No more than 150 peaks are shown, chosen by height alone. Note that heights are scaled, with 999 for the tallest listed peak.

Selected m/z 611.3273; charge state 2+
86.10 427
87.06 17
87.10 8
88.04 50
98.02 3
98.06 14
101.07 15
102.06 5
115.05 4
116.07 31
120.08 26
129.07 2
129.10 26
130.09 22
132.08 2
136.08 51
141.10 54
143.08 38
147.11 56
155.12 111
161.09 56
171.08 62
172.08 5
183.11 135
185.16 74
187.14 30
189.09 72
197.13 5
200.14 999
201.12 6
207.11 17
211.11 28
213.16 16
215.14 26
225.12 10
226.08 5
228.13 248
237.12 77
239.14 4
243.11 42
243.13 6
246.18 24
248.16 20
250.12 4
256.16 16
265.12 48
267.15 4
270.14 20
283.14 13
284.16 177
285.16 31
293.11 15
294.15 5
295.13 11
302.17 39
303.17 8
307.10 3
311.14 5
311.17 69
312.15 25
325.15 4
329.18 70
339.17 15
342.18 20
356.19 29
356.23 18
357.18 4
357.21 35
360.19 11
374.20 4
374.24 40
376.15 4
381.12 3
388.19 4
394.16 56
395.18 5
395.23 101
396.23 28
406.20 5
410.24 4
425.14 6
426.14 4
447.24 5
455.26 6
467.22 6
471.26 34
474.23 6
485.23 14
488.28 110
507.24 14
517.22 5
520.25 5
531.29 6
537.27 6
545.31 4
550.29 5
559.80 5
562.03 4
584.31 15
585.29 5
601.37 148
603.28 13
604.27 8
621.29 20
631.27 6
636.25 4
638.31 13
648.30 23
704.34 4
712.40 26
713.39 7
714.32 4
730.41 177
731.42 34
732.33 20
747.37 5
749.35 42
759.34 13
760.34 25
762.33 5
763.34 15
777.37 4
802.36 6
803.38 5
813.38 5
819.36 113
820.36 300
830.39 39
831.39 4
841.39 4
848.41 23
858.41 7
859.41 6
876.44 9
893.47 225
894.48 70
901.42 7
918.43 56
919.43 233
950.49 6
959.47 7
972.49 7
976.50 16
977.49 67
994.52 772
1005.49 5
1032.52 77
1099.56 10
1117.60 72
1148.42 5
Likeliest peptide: NITYELNQVK (prob. 99%)
Modified residues: none; Molecular formula: C54H88N14O18; Calculated mass: 1220.6401 Da; Precursor mass error: -0.0 ppm; Bond coverage: 8 of 9; Order taken from the database: N1-I2
Peak identities: 86.10 is immonium L/I, 87.06 is a1, 87.10 is immonium L/I+i, 101.07 is immonium Q, 102.06 is immonium E, 129.10 is y1-H2O, 130.09 is y1-NH3, 136.08 is immonium Y, 147.11 is y1, 187.14 is IT-CO internal, 197.13 is IT-H2O internal, 200.14 is a2, 211.11 is b2-NH3, 215.14 is IT internal, 225.12 is EL-H2O internal, 228.13 is b2, 237.12 is TY-CO internal, 243.11 is NQ internal, 243.13 is EL internal, 246.18 is y2, 265.12 is TY internal, 293.11 is YE internal, 311.17 is b3-H2O, 312.15 is b3-NH3, 329.18 is b3, 339.17 is ELN-H2O internal, 342.18 is NQV internal, 356.19 is LNQ internal, 356.23 is y3-H2O, 357.18 is ELN internal, 357.21 is y3-NH3, 374.24 is y3, 376.15 is TYE-H2O internal, 388.19 is YEL-H2O internal, 394.16 is TYE internal, 406.20 is YEL internal, 447.24 is y7^2, 455.26 is LNQV internal, 471.26 is y4-NH3, 474.23 is b4-H2O, 485.23 is ELNQ internal, 488.28 is y4, 507.24 is ITYE internal, 601.37 is y5, 603.28 is b5-H2O, 604.27 is b5-NH3, 621.29 is b5, 712.40 is y6-H2O, 730.41 is y6, 848.41 is b7, 876.44 is y7-NH3, 893.47 is y7, 976.50 is y8-H2O, 977.49 is y8-NH3, 994.52 is y8

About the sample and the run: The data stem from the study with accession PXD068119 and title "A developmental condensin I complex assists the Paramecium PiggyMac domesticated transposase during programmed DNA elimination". Species: Paramecium tetraurelia. Digested with trypsin. Which instrument? timsTOF Pro 2.